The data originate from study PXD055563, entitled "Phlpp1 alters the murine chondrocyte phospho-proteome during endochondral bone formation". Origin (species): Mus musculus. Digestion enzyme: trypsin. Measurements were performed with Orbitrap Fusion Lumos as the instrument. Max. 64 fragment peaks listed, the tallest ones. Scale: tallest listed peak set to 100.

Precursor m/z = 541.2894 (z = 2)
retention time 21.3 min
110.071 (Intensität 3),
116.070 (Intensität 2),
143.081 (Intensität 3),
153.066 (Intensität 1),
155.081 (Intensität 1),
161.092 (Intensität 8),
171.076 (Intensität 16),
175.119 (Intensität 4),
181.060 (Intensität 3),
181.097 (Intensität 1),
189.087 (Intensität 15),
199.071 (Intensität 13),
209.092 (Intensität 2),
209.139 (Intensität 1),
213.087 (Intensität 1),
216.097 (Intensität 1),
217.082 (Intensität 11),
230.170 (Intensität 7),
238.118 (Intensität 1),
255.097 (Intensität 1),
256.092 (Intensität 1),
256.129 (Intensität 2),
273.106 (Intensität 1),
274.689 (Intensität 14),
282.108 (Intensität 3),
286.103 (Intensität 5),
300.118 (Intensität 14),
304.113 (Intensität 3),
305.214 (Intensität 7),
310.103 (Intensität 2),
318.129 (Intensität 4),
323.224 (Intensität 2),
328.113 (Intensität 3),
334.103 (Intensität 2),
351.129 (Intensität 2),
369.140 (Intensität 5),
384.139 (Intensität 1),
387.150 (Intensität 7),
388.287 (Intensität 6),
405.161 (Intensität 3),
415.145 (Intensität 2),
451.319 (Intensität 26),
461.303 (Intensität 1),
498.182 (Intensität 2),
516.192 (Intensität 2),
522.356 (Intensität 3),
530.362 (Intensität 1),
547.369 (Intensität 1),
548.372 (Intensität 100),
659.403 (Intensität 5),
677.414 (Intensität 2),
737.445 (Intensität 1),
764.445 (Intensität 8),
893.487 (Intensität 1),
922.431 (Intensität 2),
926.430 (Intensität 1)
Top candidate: TSESEPK(+304.21)
Certainty: firm
Molecular formula: C39[13C]7H77N9[15N]2O18
Neutral mass: 1080.564 Da
Identified fragments: 161.092 = a2 | 171.076 = b2-H2O | 189.087 = b2 | 199.071 = internal SE-H2O | 217.082 = internal SE | 286.103 = internal SES-H2O | 300.118 = b3-H2O | 304.113 = internal SES | 305.214 = whole tag | 318.129 = b3 | 387.150 = b4-H2O | 405.161 = b4 | 451.319 = y1 | 516.192 = b5-H2O | 530.362 = y2-H2O | 548.372 = y2 | 659.403 = y3-H2O | 677.414 = y3 | 764.445 = y4 | 893.487 = y5